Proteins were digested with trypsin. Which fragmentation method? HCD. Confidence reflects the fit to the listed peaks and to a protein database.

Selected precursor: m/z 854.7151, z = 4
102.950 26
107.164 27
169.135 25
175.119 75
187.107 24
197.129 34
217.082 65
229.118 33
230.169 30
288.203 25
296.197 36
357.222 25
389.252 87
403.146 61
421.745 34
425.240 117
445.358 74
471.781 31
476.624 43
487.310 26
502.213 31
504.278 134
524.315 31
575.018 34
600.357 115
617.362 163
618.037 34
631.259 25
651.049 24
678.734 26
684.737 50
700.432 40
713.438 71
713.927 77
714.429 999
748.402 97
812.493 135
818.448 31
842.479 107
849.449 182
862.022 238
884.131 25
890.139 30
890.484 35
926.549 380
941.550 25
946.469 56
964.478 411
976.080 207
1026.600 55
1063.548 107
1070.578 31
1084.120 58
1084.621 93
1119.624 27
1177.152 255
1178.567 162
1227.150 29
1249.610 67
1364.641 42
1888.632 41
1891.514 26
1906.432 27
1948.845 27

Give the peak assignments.
714.429 b(9)(2+), 964.478 y(8), 926.549 b(13)(2+), 1177.152 b(18)(2+), 862.022 b(12)(2+), 976.080 b(14)(2+), 849.449 y(7), 617.362 y(5), 1178.567 y(10), 812.493 b(11)(2+), 504.278 y(4), 425.240 int(PVVE), 600.357 b(4), 842.479 b(6), 1063.548 y(9), 748.402 y(6), 1084.621 b(16)(2+) iso1, 389.252 y(3), 175.119 y(1), 713.438 b(5), 1249.610 y(11), 217.082 int(TD), 403.146 int(TDAD), 1084.120 b(16)(2+), 946.469 y(17)(2+), 1026.600 b(15)(2+), 1364.641 y(12), 296.197 int(PVV), 197.129 int(PV), 229.118 int(EV), 230.169 intact tag, 1119.624 b(17)(2+), 487.310 int(EK(tmt)), 288.203 y(2), 941.550 b(7), 169.135 int(PV-28)

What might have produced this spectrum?
(tmt)-GLEAIEVEK(tmt)PVVEVTDADVDTMLDTLR
Est. probability: 99%

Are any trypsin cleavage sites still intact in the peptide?
None were missed.

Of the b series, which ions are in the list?
b4, b5, b6, b7, b9, b11, b12, b13, b14, b15, b16, b17 and b18.